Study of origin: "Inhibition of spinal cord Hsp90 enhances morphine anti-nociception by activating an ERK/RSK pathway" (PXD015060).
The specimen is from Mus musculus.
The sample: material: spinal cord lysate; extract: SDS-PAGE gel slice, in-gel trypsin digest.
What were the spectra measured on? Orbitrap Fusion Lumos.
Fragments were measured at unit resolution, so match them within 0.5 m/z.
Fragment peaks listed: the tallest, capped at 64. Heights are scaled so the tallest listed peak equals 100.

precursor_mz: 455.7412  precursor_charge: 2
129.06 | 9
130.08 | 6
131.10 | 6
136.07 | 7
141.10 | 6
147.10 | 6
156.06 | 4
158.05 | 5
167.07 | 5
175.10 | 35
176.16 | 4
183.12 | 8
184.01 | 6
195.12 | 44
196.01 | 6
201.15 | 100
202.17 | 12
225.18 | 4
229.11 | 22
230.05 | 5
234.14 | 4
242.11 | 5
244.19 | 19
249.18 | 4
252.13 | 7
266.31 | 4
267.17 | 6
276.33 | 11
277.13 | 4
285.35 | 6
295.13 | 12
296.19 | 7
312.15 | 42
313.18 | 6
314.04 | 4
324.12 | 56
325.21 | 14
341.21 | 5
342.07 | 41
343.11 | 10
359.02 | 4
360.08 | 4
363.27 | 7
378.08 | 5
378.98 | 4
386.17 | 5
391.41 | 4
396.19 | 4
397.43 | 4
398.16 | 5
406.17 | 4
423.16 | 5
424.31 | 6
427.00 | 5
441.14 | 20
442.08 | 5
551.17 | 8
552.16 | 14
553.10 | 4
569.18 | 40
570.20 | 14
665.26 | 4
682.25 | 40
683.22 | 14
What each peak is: 201.15 [a2+], 324.12 [b3-H2O+], 312.15 [y2+], 342.07 [b3+], 682.25 [y5+], 569.18 [y4+], 175.10 [y1+], 229.11 [b2+], 441.14 [y3+], 570.20 [y4+ isotope], 683.22 [y5+ isotope], 552.16 [y4-NH3+], 295.13 [y2-NH3+], 551.17 [y4-H2O+], 423.16 [y3-H2O+], 158.05 [y1-NH3+], 442.08 [y3+ isotope], 665.26 [y5-NH3+], 553.10 [y4-NH3+ isotope]
Proposed sequence: DLLQEHR (highly likely, 90%)
Modifications: none
Calculated monoisotopic mass: 909.4668 Da
Precursor error: +1.1 ppm
Explained intensity: 60%
Observed mass: 909.468 Da
Order not fixed by the main ion series: D1-L2